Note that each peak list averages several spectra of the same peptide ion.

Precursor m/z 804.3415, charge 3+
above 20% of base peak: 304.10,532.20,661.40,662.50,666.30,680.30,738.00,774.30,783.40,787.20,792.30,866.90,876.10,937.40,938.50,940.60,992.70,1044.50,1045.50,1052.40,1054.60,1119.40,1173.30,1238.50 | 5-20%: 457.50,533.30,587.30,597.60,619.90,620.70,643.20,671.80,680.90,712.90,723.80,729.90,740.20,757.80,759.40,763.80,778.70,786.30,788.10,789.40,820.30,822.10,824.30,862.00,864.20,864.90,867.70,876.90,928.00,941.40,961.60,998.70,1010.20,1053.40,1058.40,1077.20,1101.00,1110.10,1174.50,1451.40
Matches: {"ASYSHDYGYEWDYLEDLER": "99%"}
Chemical formula: C109H143N25O38 | Monoisotopic mass: 2410.0026 Da | Explained intensity: 58% | Bonds covered: 9 of 18 | Taxon: Schizosaccharomyces pombe | Residues whose order the peaks leave open: A1-Y7, G8-E10, D16-L17
Peak annotations: 304.10 -> y2, 532.20 -> y4, 533.30 -> y4 13C, 587.30 -> b10^2, 619.90 -> y9^2, 643.20 -> b6-18 or y5-18, 661.40 -> y5, 662.50 -> y5 13C, 680.30 -> b11^2, 738.00 -> b12^2, 774.30 -> y6, 824.30 -> b7, 866.90 -> b14-18^2 or y13-18^2, 876.10 -> y13^2 or b14^2, 937.40 -> y7, 938.50 -> y7 13C, 940.60 -> b15^2, 1052.40 -> y8, 1053.40 -> y8 13C, 1054.60 -> b17^2, 1110.10 -> b18-18^2, 1119.40 -> b18^2, 1173.30 -> b10, 1174.50 -> b10 13C, 1238.50 -> y9

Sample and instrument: Sample from Schizosaccharomyces pombe. Precursor fragmentation: CID. Fragments were measured at unit resolution, so match them within 0.5 m/z.